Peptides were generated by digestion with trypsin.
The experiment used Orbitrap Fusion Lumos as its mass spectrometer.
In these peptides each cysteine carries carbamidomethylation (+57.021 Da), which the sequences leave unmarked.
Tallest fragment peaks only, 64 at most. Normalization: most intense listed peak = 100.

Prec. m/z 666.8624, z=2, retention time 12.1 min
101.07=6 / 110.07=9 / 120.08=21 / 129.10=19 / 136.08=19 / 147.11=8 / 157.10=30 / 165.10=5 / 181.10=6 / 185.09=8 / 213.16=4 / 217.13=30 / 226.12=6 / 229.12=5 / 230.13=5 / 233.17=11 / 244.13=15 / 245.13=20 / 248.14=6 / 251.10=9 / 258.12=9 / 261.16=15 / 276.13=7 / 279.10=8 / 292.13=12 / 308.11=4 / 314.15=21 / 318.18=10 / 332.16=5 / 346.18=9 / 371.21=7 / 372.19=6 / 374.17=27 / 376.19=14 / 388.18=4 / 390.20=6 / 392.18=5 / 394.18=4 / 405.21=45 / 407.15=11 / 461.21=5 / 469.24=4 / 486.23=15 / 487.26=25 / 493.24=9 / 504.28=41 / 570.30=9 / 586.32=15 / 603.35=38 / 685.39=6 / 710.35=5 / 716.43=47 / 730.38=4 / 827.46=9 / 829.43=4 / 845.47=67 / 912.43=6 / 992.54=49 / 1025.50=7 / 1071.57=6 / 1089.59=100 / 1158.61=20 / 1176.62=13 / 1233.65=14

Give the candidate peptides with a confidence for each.
1. VGSPFELVVSGNK [99%]

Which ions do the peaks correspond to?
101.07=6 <?> / 110.07=9 <?> / 120.08=21 <immonium F> / 129.10=19 <a2+> / 136.08=19 <?> / 147.11=8 <y1+> / 157.10=30 <b2+> / 165.10=5 <?> / 181.10=6 <?> / 185.09=8 <int. SP> / 213.16=4 <int. LV> / 217.13=30 <int. PF-CO> / 226.12=6 <b3-H2O+> / 229.12=5 <?> / 230.13=5 <?> / 233.17=11 <?> / 244.13=15 <b3+> / 245.13=20 <int. PF> / 248.14=6 <?> / 251.10=9 <?> / 258.12=9 <?> / 261.16=15 <y2+> / 276.13=7 <?> / 279.10=8 <?> / 292.13=12 <?> / 308.11=4 <?> / 314.15=21 <int. SPF-H2O> / 318.18=10 <y3+> / 332.16=5 <int. SPF> / 346.18=9 <?> / 371.21=7 <?> / 372.19=6 <int. FEL-H2O> / 374.17=27 <int. PFE> / 376.19=14 <?> / 388.18=4 <y4-NH3+> / 390.20=6 <int. FEL> / 392.18=5 <?> / 394.18=4 <?> / 405.21=45 <y4+> / 407.15=11 <?> / 461.21=5 <?> / 469.24=4 <?> / 486.23=15 <?> / 487.26=25 <int. PFEL> / 493.24=9 <?> / 504.28=41 <y5+> / 570.30=9 <?> / 586.32=15 <int. PFELV> / 603.35=38 <y6+> / 685.39=6 <int. PFELVV> / 710.35=5 <?> / 716.43=47 <y7+> / 730.38=4 <b7+> / 827.46=9 <y8-H2O+> / 829.43=4 <?> / 845.47=67 <y8+> / 912.43=6 <?> / 992.54=49 <y9+> / 1025.50=7 <?> / 1071.57=6 <y10-H2O+> / 1089.59=100 <y10+> / 1158.61=20 <y11-H2O+> / 1176.62=13 <y11+> / 1233.65=14 <y12+>

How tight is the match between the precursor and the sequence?
Calculation gives m/z 666.8615, hence an error of +1.3 ppm.

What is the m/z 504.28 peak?
The peak at m/z 504.28 comes from y5+, that is, the last 5 residues (VSGNK), charge 1+.

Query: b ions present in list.
b2, b3 and b7.